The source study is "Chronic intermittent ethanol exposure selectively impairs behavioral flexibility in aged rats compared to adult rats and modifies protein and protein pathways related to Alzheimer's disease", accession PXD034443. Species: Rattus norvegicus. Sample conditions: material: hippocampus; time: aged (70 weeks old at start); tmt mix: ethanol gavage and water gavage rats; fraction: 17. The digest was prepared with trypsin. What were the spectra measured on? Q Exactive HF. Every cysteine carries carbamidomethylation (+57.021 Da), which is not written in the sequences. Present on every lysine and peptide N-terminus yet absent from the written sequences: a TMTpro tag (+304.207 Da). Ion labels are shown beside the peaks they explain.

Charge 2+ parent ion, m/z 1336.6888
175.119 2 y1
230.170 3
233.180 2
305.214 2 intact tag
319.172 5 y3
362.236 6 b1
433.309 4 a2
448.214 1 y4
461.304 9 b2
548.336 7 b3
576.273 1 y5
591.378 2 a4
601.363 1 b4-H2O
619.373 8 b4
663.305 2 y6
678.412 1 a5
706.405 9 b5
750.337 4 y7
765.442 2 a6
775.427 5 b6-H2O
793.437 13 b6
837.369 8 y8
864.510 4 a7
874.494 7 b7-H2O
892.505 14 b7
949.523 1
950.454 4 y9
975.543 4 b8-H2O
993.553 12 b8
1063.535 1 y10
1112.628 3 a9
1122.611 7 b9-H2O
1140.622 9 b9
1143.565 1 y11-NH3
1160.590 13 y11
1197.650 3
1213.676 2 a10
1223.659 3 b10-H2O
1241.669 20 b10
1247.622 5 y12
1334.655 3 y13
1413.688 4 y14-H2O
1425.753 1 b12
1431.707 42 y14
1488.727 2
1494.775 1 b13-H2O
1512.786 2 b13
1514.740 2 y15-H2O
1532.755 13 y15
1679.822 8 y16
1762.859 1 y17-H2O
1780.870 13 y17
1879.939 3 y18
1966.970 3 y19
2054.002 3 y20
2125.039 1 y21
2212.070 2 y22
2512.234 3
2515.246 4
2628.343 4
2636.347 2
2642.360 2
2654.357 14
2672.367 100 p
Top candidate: GVSASSVTFTPSSPLLSSSQEGSR
Match confidence: 0.99
Calculated mass: 2671.3625 Da; Precursor error: +0.2 ppm; Matched intensity: 91%; Cleavages seen: 22 of 23; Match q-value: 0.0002; Source protein: ARF GTPase-activating protein GIT1 (Git1, Q9Z272); Protein's organism: Rattus norvegicus